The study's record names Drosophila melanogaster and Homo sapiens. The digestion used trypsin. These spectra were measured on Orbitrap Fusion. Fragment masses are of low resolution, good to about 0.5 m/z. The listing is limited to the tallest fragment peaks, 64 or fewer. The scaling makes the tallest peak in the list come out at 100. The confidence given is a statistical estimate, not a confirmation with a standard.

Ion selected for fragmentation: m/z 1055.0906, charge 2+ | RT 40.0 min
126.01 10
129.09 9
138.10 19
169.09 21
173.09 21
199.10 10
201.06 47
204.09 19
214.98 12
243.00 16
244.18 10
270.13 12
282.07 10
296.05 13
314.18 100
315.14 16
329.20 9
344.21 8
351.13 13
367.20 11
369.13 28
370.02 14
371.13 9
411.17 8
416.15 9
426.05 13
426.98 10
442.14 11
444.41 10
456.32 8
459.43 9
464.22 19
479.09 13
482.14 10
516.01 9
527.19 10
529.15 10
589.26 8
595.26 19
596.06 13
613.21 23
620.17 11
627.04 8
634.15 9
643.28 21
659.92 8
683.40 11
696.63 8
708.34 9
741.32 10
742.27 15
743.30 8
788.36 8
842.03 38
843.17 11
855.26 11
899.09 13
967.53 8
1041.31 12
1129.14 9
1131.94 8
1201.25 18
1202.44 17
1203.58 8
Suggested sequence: SILLPALSLC(+57.02)DAIVNSLGPR, 0.99
Mods: carbamidomethylation on C10
Elemental formula: C93H161N25O28S
Error: +0.1 ppm
Intensity explained: 36%
Bonds covered: 11 of 19
Source protein: Nuclear pore complex protein Nup205 (Nup205, Q8IQV9)
Taxon: Drosophila melanogaster
Measured neutral mass: 2108.167 Da
Fragment ions:
126.01 10 n/a
129.09 9 n/a
138.10 19 n/a
169.09 21 n/a
173.09 21 a2
199.10 10 n/a
201.06 47 b2
204.09 19 n/a
214.98 12 n/a
243.00 16 n/a
244.18 10 n/a
270.13 12 n/a
282.07 10 n/a
296.05 13 b3-H2O
314.18 100 b3
315.14 16 n/a
329.20 9 y3
344.21 8 n/a
351.13 13 n/a
367.20 11 n/a
369.13 28 n/a
370.02 14 n/a
371.13 9 n/a
411.17 8 n/a
416.15 9 n/a
426.05 13 n/a
426.98 10 n/a
442.14 11 y4
444.41 10 n/a
456.32 8 n/a
459.43 9 n/a
464.22 19 n/a
479.09 13 n/a
482.14 10 n/a
516.01 9 n/a
527.19 10 n/a
529.15 10 y5
589.26 8 n/a
595.26 19 b6
596.06 13 n/a
613.21 23 n/a
620.17 11 n/a
627.04 8 n/a
634.15 9 n/a
643.28 21 y6
659.92 8 n/a
683.40 11 n/a
696.63 8 n/a
708.34 9 b7
741.32 10 n/a
742.27 15 y7
743.30 8 y7 iso1
788.36 8 n/a
842.03 38 y16++
843.17 11 n/a
855.26 11 y8
899.09 13 n/a
967.53 8 n/a
1041.31 12 n/a
1129.14 9 n/a
1131.94 8 n/a
1201.25 18 n/a
1202.44 17 n/a
1203.58 8 n/a